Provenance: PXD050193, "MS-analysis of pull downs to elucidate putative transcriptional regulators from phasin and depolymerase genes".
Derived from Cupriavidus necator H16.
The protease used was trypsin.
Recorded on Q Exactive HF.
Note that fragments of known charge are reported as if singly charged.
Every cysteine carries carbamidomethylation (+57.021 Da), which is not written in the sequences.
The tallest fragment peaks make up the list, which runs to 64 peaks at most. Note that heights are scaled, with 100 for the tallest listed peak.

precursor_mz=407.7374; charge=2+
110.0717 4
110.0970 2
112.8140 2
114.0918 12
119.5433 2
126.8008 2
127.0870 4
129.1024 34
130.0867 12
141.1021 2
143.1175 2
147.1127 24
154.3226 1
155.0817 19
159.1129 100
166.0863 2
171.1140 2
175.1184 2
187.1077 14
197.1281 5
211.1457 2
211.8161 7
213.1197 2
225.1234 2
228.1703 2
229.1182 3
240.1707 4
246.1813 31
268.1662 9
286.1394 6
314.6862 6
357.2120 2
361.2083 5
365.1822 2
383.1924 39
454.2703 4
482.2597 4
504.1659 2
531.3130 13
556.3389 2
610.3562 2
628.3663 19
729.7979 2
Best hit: SVPGIDVK (high)
Calculated monoisotopic mass: 813.4596 Da
Precursor mass error: +0.8 ppm
Intensity explained: 86%
Bonds covered: 5 of 7
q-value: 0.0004
Protein match: ABC-type transporter, periplasmic component: PAAT family (H16_A0772, Q0KDK2)
Residues: 166-173
Residues the ladder does not order: S1-V2, G4-I5
Explained peaks:
y1	147.1127
y2	246.1813
y3	361.2083
y5	531.3130
y6	628.3663
y6++	314.6862
b2	187.1077
b5	454.2703
y1-H2O	129.1024
y1-NH3	130.0867
y2-H2O	228.1703
y6-H2O	610.3562
a2	159.1129
internal-PG-CO	127.0870
internal-GI-CO	143.1175
internal-PG	155.0817
internal-GI	171.1140
internal-VP	197.1281
internal-ID	229.1182
internal-PGI	268.1662
internal-GID	286.1394
internal-PGID	383.1924
internal-PGIDV	482.2597